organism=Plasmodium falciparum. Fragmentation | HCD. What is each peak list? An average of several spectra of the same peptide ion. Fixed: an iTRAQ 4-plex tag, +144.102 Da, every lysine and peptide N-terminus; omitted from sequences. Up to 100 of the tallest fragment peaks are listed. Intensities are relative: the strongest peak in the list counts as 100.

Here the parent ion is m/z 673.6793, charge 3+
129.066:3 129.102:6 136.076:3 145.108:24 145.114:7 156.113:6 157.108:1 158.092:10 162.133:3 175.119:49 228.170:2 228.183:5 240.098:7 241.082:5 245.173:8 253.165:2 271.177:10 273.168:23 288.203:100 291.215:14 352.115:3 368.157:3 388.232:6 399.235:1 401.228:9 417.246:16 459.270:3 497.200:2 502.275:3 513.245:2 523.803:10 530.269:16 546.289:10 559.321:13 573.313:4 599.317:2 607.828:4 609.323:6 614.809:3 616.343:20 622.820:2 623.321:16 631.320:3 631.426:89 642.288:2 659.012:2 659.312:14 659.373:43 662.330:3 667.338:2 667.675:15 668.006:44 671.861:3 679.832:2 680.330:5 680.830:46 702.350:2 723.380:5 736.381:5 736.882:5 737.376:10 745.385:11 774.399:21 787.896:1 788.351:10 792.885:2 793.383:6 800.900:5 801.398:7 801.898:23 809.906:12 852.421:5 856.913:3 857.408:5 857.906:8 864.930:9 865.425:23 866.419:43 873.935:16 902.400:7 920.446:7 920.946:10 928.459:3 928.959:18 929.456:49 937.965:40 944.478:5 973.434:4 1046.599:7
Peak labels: [(175.119, "y1 +R"), (288.203, "y2 +I"), (417.246, "y3 +E"), (546.289, "y4 +E"), (659.373, "y5 +I"), (774.399, "y6 +D"), (1046.599, "y7 +K"), (523.803, "y7^2"), (559.321, "y8^2 +A"), (616.343, "y9^2 +N"), (745.385, "y11^2 +EE"), (809.906, "y12^2 +E"), (873.935, "y13^2 +Q"), (273.168, "b1 +Q"), (401.228, "b2 +Q"), (530.269, "b3 +E"), (659.312, "b4 +E"), (788.351, "b5 +E"), (902.400, "b6 +N"), (973.434, "b7 +A"), (623.321, "b8^2 +K"), (680.830, "b9^2 +D"), (737.376, "b10^2 +I"), (801.898, "b11^2 +E"), (866.419, "b12^2 +E"), (157.108, "y1-H2O"), (158.092, "y1-NH3"), (271.177, "y2-NH3"), (399.235, "y3-H2O"), (607.828, "y9-NH3^2"), (671.861, "y10-H2O^2"), (736.381, "y11-H2O^2"), (800.900, "y12-H2O^2"), (801.398, "y12-NH3^2"), (864.930, "y13-H2O^2"), (865.425, "y13-NH3^2"), (513.245, "b3-NH3"), (642.288, "b4-NH3"), (614.809, "b8-NH3^2"), (792.885, "b11-H2O^2"), (793.383, "b11-NH3^2"), (857.408, "b12-H2O^2"), (857.906, "b12-NH3^2"), (245.173, "a1"), (502.275, "a3"), (631.320, "a4"), (667.675, "precursor-H2O^3"), (668.006, "precursor-NH3^3"), (388.232, "int(KD)"), (459.270, "int(AKD)"), (573.313, "int(NAKD)"), (145.108, "cleaved tag"), (736.882, "y11-H2O^2 M+1")]
Best candidate: QQEEENAKDIEEIR [almost certain]
PTMs: only the fixed ones; Theoretical neutral mass: 2018.0160 Da; Intensity explained: 70%; Backbone bonds with an ion: 13 of 13